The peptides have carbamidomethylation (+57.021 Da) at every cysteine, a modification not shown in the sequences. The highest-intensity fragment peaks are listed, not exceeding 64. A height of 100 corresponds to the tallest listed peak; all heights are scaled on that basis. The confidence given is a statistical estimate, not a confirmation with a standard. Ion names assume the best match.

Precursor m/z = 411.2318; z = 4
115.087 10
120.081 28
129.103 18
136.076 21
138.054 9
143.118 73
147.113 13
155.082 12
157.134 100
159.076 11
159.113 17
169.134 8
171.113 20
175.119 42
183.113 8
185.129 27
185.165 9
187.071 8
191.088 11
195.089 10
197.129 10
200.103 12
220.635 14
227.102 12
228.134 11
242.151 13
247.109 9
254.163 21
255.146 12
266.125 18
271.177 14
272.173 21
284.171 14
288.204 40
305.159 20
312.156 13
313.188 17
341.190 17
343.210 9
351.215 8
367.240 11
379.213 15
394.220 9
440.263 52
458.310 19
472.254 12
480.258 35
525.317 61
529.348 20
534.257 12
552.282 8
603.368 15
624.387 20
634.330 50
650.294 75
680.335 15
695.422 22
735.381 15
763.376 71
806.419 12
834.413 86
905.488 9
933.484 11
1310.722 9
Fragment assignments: y1-18 (129.103); y1 (147.113); a2 (157.134); b2 (185.129); y2 (284.171); y3 (341.190); y4-18 (394.220); y5 (525.317); y6 (624.387); y7 (695.422)
Candidate: ALPRPEPGEAVLAGHK
Confidence: 0.90
Calculated monoisotopic mass: 1640.8998 Da | Mass error: -1.1 ppm | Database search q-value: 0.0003 | Protein match: NADH-quinone oxidoreductase (nqo5, A0ABY3Z3B9) | Organism: Streptomyces rimosus | Measured neutral mass: 1640.898 Da

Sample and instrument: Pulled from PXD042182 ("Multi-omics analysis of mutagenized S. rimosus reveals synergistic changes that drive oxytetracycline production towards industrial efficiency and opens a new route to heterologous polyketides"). This one is from Streptomyces rimosus subsp. rimosus. The sample: material: cells. Protease used: trypsin. Run on Q Exactive HF. Peaks come from MaxQuant's processed lists, in which most multiply charged fragments are given as 1+.